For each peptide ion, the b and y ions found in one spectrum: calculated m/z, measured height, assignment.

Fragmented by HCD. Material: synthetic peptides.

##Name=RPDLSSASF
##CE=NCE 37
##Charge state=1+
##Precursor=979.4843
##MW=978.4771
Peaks
369.188	1000 (b3)
254.161	470 (b2)
611.304	240 (y6)
814.405	180 (b8)
482.272	110 (b4)
656.336	80 (b6)
727.373	50 (b7)
253.118	40 (y2)

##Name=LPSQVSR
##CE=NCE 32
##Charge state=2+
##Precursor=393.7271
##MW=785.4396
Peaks
576.310	1000 (y5)
337.185	620 (y6(2+))
673.363	460 (y6)
489.278	240 (y4)
361.219	130 (y3)
262.151	60 (y2)
175.119	50 (y1)
211.144	40 (b2)

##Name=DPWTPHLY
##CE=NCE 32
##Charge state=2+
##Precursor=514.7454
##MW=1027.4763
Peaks
529.277	1000 (y4)
432.224	710 (y3)
213.087	440 (b2)
630.325	410 (y5)
457.232	390 (y7(2+))
295.165	340 (y2)
816.404	340 (y6)
182.081	290 (y1)
399.166	200 (b3)
367.666	150 (b6(2+))
500.214	110 (b4)
734.326	100 (b6)

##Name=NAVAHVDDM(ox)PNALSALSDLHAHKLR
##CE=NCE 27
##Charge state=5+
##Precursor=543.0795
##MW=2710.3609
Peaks
674.378	1000 (y12(2+))
538.802	421 (y9(2+))
595.344	316 (y10(2+))
626.275	290 (b12(2+))
630.862	237 (y11(2+))
730.920	158 (y13(2+))
590.756	132 (b11(2+))
969.409	105 (b9)
175.119	79 (y1)
186.087	79 (b2)
437.772	79 (y7(2+))
533.735	79 (b10(2+))
381.230	53 (y6(2+))
485.208	53 (b9(2+))
495.286	53 (y8(2+))
581.660	53 (y16(3+))
624.394	53 (y5)
761.453	53 (y6)
766.439	53 (y14(2+))
285.156	26 (b3)
397.232	26 (y10(3+))
487.616	26 (y13(3+))
553.357	26 (y4)

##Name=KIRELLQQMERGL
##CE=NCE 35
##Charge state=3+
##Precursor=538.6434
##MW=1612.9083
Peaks
733.366	1000 (y6)
605.308	940 (y5)
474.267	440 (y4)
132.102	390 (y1)
743.414	380 (y12(2+))
377.253	370 (b6(2+))
753.498	360 (b6)
861.425	340 (y7)
640.414	330 (b5)
686.872	230 (y11(2+))
881.557	200 (b7)
345.224	180 (y3)
441.282	180 (b7(2+))
320.711	170 (b5(2+))
505.311	90 (b8(2+))
189.123	70 (y2)
303.157	50 (y5(2+))
264.169	40 (b4(2+))
974.509	40 (y8)
242.186	30 (b2)
431.216	30 (y7(2+))

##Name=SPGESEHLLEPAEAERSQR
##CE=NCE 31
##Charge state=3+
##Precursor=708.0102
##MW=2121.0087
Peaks
643.328	1000 (y11(2+))
522.265	982 (y9(2+))
699.870	927 (y12(2+))
768.400	927 (y13(2+))
876.437	727 (y15(2+))
969.469	637 (y17(2+))
371.156	382 (b4)
586.786	327 (y10(2+))
373.699	273 (y6(2+))
832.921	273 (y14(2+))
185.092	255 (b2)
242.114	218 (b3)
175.119	182 (y1)
940.958	164 (y16(2+))
273.659	146 (y4(2+))
724.290	146 (b7)
837.374	127 (b8)
1079.500	109 (b10)
458.188	73 (b5)
1043.523	73 (y9)
390.210	55 (y3)
950.458	55 (b9)
974.456	55 (b18(2+))
419.190	36 (b8(2+))
540.254	36 (b10(2+))
546.311	36 (y4)
587.231	36 (b6)
746.390	36 (y6)
1017.996	36 (y18(2+))
588.780	18 (b11(2+))